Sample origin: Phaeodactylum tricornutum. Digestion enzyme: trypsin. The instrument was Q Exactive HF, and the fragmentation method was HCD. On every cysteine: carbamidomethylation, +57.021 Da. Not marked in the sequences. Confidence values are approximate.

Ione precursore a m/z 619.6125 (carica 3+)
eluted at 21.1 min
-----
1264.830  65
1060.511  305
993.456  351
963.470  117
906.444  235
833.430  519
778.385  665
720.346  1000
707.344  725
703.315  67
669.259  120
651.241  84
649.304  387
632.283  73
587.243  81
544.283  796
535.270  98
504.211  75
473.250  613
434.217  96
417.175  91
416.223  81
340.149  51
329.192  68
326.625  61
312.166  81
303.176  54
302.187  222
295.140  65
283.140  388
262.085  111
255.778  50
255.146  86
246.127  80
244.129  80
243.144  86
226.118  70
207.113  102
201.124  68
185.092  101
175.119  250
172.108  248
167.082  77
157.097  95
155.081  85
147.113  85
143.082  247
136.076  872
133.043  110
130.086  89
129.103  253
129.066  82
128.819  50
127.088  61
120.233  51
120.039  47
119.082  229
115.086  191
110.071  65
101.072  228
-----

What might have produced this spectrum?
  GAPSYSSM[+15.9949]PGQAYAGSGPR	0.99

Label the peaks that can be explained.
175.12 y1
329.19 y3
416.22 y4
473.25 y5
544.28 y6
707.34 y7
778.39 y8
906.44 y9
963.47 y10
1060.51 y11
129.07 b2
226.12 b3
255.15 y2-NH3
312.17 y3-NH3
295.14 b4-H2O
101.07 a2
127.09 int(PG-CO)
155.08 int(PG)
157.10 int(PS-CO)
167.08 int(PS-H2O)
185.09 int(PS)
283.14 int(PGQ)
669.26 int(PSYSSM[+15.9949])
136.08 imm Y

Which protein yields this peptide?
Uncharacterized protein (PHATRDRAFT_49957, B7GCF7), residues 238 to 256.

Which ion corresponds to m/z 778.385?
The m/z 778.385 peak is y8, meaning the last 8 residues (AYAGSGPR), charge 1+.

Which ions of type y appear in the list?
y1, y3, y4, y5, y6, y7, y8, y9, y10 and y11.